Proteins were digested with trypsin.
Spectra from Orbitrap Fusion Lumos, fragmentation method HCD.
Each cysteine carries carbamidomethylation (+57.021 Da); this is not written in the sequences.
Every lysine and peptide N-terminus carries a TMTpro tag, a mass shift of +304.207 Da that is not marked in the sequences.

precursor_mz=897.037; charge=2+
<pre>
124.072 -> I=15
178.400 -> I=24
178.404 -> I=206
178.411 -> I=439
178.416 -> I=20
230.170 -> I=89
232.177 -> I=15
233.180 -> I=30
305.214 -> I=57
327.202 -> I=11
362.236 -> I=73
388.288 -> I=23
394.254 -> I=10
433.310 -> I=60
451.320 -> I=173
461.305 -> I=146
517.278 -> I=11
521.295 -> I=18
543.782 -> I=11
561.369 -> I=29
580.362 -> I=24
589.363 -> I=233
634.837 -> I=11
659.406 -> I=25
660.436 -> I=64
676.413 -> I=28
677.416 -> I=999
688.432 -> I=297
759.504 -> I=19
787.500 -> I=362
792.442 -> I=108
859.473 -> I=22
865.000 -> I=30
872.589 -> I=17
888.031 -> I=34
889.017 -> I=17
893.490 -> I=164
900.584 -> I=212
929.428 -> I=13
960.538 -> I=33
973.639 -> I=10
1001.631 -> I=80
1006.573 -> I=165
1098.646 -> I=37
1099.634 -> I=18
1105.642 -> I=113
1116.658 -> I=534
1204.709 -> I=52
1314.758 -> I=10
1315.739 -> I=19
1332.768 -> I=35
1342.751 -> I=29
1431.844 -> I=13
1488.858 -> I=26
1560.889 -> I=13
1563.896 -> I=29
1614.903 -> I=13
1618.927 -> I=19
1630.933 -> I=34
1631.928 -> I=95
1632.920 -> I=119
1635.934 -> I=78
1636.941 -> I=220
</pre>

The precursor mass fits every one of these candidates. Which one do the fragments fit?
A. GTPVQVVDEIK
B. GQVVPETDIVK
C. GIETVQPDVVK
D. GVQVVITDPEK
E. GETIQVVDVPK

D = GVQVVITDPEK. Ion matches (b and y): 5 for A, 8 for B, 4 for C, 19 for D and 4 for E.

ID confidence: very strong, 99%
Peak identities:
451.320,y1+
580.362,y2+
677.416,y3+
792.442,y4+
893.490,y5+
1006.573,y6+
1105.642,y7+
1204.709,y8+
1332.768,y9+
1431.844,y10+
362.236,b1+
461.305,b2+
589.363,b3+
688.432,b4+
787.500,b5+
900.584,b6+
1001.631,b7+
1116.658,b8+
1342.751,b10+
659.406,y3-H2O+
1314.758,y9-H2O+
1315.739,y9-NH3+
1098.646,b8-H2O+
1099.634,b8-NH3+
433.310,a2+
561.369,a3+
660.436,a4+
759.504,a5+
872.589,a6+
973.639,a7+
888.031,precursor-H2O++
327.202,int. VQV
305.214,cleaved tag